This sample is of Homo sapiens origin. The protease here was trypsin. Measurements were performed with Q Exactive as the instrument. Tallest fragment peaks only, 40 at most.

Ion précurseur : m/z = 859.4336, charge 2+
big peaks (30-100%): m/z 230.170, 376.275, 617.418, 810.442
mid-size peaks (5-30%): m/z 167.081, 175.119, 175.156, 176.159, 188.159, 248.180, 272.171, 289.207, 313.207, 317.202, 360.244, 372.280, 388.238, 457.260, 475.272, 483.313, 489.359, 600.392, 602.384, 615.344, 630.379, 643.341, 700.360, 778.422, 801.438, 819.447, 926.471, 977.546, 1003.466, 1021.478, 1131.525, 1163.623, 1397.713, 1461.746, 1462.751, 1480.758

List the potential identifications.
#1 (+229.16)-SAS(+79.97)WGSTDQLK(+229.16) - 99%

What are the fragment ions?
376.275 is y1 | 489.359 is y2 | 617.418 is y3 | 977.546 is y7 | 1163.623 is y8 | 317.202 is b1 | 388.238 is b2 | 600.392 is y3-NH3 | 457.260 is b3-H3PO4 | 643.341 is b4-H3PO4 | 700.360 is b5-H3PO4 | 1003.466 is b8-H3PO4 | 1131.525 is b9-H3PO4 | 289.207 is a1 | 360.244 is a2 | 810.442 is prec-H3PO4 2+ | 230.170 is cleaved tag